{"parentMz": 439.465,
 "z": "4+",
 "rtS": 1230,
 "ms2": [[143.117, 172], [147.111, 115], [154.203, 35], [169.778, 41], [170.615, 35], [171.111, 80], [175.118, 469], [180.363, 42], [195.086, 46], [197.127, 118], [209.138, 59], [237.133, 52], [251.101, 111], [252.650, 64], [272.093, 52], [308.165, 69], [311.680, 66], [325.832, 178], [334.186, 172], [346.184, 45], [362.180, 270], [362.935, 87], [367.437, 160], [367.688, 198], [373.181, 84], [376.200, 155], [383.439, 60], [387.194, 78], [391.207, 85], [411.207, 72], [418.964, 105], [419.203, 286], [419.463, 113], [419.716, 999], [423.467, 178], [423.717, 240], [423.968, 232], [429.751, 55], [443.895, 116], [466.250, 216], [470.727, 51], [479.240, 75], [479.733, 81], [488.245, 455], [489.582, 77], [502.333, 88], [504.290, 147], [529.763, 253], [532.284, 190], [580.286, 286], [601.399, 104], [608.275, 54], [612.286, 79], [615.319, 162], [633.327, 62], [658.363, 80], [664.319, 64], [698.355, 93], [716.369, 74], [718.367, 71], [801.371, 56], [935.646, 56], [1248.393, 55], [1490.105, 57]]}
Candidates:
1) [-17.0265]-QLHGLTM[+15.9949]HSERPGHR (confidence 99%)
Modifications: cyclisation to pyroglutamate on the N-terminus and oxidation on M7; Molecular formula: C73H115N27O22S; Monoisotopic mass: 1753.8431 Da; Bonds covered: 11 of 14; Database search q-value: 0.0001; Protein match: aldehyde dehydrogenase (NAD(+)) (Fjoh_1225, A5FKL2); Location: 136-150; Taxon: Flavobacterium johnsoniae; Precursor neutral mass: 1753.831 Da
Peak labels:
ion	m/z
y7++	419.716
y1	175.118
y8++	488.245
b4	419.203
y10-CH4SO++	580.286
b3	362.180
p-CH4SO++++ isotope	423.717
p-CH4SO++++ 2nd isotope	423.968
y4	466.250
y6-NH3++	367.688
b5	532.284
y8+++	325.832
p-CH4SO++++	423.467
int GL-CO	143.117
a3	334.186
b6-H2O	615.319
y6++	376.200
a5	504.290
a2	197.127
a4	391.207
int SER	373.181
y8-NH3++	479.733
int GL	171.111
y10++	612.286
y8-H2O++	479.240
b7-CH4SO	716.369
y7-NH3++	411.207
b6-H2O++	308.165
y5++	311.680
b6	633.327
y13++++	383.439
int HG	195.086

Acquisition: Source organism: Flavobacterium johnsoniae UW101. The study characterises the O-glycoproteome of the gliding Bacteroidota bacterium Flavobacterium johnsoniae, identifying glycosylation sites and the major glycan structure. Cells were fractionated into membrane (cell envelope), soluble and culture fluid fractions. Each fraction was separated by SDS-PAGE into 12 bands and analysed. Proteins were cut into peptides with trypsin. Which instrument? Orbitrap Fusion Lumos.